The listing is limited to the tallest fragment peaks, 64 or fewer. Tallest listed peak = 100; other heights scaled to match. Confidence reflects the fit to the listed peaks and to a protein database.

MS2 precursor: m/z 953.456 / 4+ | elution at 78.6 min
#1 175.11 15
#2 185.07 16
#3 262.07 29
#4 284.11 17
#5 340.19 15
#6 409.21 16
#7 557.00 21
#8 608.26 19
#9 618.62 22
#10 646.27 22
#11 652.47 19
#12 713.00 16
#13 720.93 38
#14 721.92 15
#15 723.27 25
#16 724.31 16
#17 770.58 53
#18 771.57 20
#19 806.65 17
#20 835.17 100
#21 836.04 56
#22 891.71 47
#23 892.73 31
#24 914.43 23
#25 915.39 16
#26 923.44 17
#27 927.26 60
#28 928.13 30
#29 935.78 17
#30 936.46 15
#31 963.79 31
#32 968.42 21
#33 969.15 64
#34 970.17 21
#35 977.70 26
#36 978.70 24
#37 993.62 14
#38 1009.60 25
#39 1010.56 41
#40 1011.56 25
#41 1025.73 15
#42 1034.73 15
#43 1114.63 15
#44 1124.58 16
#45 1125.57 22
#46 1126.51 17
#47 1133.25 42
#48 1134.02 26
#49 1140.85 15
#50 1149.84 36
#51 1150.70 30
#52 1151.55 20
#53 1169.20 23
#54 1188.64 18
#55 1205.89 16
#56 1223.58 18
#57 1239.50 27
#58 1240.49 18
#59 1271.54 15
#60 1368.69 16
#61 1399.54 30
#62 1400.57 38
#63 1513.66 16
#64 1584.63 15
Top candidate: NDKPVRPGQYDGLVELATIC[Carbamidomethyl]ALC[Carbamidomethyl]N[Deamidated]DSSLDFNEAK (confidence 50%); NDKPVRPGQ[Deamidated]YDGLVELATIC[Carbamidomethyl]ALC[Carbamidomethyl]NDSSLDFNEAK (confidence 20%); NDKPVRPGQYDGLVELATIC[Carbamidomethyl]ALC[Carbamidomethyl]NDSSLDFNEAK as its M+1 isotope (confidence 15%)
Protein: Sarcoplasmic/endoplasmic reticulum calcium ATPase 1 (ATP2A1, O14983); Species: Homo sapiens; Neutral mass: 3809.795 Da
Peak assignments (first sequence): [(608.26, "y5"), (723.27, "y6"), (923.44, "y8"), (1010.56, "y9"), (1125.57, "y10"), (1400.57, "y12"), (1513.66, "y13"), (1584.63, "y14"), (1271.54, "y23^2"), (720.93, "b13^2"), (770.58, "b14^2"), (835.17, "b15^2"), (891.71, "b16^2"), (927.26, "b17^2"), (618.62, "b17^3"), (977.70, "b18^2"), (1149.84, "b21^2"), (963.79, "b26^3"), (1223.58, "y11-17"), (340.19, "b3-18"), (1011.56, "y9 iso1"), (1126.51, "y10 iso1")]

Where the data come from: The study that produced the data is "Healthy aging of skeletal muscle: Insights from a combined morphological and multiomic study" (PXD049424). In terms of species, the sample is from Homo sapiens. Experimental condition: material: skeletal muscle biopsy; clinical group: healthy (no neuromuscular disorder); extract: whole tissue protein lysate, tryptic digest. Protease for the digest: trypsin. Mass spectrometer Orbitrap Fusion Lumos, fragmentation HCD. MS2 resolution: low (0.5 m/z tolerance).